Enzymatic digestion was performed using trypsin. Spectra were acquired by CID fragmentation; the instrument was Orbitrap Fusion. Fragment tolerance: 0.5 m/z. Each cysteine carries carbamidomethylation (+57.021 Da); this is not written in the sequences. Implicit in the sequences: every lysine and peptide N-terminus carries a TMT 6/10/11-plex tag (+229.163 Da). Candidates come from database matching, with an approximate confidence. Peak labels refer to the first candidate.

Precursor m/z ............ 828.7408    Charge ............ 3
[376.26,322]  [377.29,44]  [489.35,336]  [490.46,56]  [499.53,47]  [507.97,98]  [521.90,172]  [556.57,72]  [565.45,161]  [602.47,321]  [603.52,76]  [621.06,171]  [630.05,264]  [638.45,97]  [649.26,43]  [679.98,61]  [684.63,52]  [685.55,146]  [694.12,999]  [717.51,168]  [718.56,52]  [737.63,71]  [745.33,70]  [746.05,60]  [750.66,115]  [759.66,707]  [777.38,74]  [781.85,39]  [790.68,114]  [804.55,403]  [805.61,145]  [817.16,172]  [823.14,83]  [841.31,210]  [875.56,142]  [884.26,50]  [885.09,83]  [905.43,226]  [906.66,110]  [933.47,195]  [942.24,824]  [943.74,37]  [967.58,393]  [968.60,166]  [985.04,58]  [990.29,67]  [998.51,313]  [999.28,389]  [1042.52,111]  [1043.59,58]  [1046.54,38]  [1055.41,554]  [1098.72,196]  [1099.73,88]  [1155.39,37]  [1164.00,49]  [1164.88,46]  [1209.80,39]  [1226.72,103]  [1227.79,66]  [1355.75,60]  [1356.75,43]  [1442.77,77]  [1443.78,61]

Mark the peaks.
376.26	y_1
377.29	y_1 M+1
489.35	y_2
490.46	y_2 M+1
521.90	b_6^2+
565.45	b_7^2+
602.47	y_3
603.52	y_3 M+1
621.06	b_8-H2O^2+
630.05	b_8^2+
649.26	b_3
694.12	b_9^2+
717.51	y_4
718.56	y_4 M+1
759.66	b_10^2+
777.38	b_4
790.68	y_11^2+
804.55	y_5
805.61	y_5 M+1
823.14	prec-H2O^3+
841.31	b_11^2+
875.56	b_12-H2O^2+
905.43	b_5
942.24	b_13^2+
967.58	y_6
968.60	y_6 M+1
998.51	y_14^2+ or b_14^2+
1042.52	b_6
1043.59	b_6 M+1
1055.41	b_15^2+
1098.72	y_7
1099.73	y_7 M+1
1226.72	y_8
1227.79	y_8 M+1
1355.75	y_9
1356.75	y_9 M+1
1442.77	y_10
1443.78	y_10 M+1

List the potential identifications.
CVCQQHSEQMYSDLIK
Reliability: 99%

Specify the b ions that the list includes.
b3, b4, b5, b6, b7, b8, b9, b10, b11, b13 and b15.

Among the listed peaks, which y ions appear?
y1, y2, y3, y4, y5, y6, y7, y8, y9, y10 and y11.

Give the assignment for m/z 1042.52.
At m/z 1042.52: b_6, corresponding to the first 6 residues (CVCQQH), charge 1+.